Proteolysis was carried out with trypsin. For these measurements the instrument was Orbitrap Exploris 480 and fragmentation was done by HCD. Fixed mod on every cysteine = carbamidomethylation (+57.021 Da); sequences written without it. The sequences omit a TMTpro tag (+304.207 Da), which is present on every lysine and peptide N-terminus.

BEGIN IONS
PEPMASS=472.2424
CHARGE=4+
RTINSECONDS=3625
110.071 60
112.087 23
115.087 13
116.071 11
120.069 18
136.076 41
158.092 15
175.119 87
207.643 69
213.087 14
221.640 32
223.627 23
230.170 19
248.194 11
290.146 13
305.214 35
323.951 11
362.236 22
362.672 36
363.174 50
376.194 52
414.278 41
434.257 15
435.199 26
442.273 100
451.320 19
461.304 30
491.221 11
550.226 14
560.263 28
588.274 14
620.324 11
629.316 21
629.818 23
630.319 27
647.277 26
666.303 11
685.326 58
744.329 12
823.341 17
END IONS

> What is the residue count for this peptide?
Peptide length = 14 residues.

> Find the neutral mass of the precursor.
1884.940 Da, i.e. (m/z − 1.00728) × 4.

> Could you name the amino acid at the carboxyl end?
Arginine, R.

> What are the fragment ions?
175.12 -> y1+, 376.19 -> y4+, 491.22 -> y5+, 588.27 -> y6+, 685.33 -> y7+, 560.26 -> y10++, 666.30 -> y12++, 442.27 -> b1+, 221.64 -> b1++, 158.09 -> y1-NH3+, 414.28 -> a1+, 213.09 -> internal PD, 435.20 -> internal DYR, 550.23 -> internal DYRD, 647.28 -> internal PDYRD, 744.33 -> internal PDYRDP, 110.07 -> immonium H, 112.09 -> immonium R-NH3, 136.08 -> immonium Y, 305.21 -> whole tag

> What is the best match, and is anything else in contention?
HLPDYRDPPDGSGR
Estimated probability: 0.99

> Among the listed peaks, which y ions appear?
y1, y4, y5, y6, y7, y10 and y12.